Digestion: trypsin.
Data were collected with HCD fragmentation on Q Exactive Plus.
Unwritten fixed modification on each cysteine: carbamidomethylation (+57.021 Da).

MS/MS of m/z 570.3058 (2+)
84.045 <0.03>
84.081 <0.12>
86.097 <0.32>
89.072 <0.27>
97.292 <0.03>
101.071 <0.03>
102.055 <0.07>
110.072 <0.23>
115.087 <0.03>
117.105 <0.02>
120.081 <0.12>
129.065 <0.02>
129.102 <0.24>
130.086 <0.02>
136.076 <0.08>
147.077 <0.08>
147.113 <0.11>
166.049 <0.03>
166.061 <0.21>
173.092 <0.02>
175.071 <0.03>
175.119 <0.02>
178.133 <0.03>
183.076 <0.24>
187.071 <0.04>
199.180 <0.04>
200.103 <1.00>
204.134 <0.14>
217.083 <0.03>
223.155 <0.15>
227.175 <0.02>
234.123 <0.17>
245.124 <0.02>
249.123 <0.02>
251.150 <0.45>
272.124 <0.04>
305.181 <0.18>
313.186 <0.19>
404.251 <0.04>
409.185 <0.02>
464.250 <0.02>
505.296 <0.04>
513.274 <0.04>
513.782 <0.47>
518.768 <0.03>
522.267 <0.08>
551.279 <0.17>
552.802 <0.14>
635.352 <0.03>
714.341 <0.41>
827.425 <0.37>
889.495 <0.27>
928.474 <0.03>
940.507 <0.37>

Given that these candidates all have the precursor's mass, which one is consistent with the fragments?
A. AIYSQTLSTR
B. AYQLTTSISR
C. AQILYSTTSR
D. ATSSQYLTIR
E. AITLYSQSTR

AQILYSTTSR, candidate C.

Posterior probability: 0.99
Explained peaks: b2 (200.103) | y6 (714.341) | y8 (940.507) | y7 (827.425) | immonium L/I (86.097) | b2-NH3 (183.076) | b3 (313.186) | y5 (551.279) | immonium Y (136.076) | internal IL-CO (199.180) | immonium Q-NH3 (84.045) | immonium Q (101.071) | y1 (175.119) | y4 (464.250) | y2-NH3 (245.124) | internal IL (227.175)
Likely interfering peptide: LHGDVLTVTGK (2+, m/z 570.32): y1 (147.113) | y2 (204.134) | b2 (251.150) | y3 (305.181) | y4 (404.251) | y5 (505.296) | b5 (522.267) | b6 (635.352) | y9 (889.495)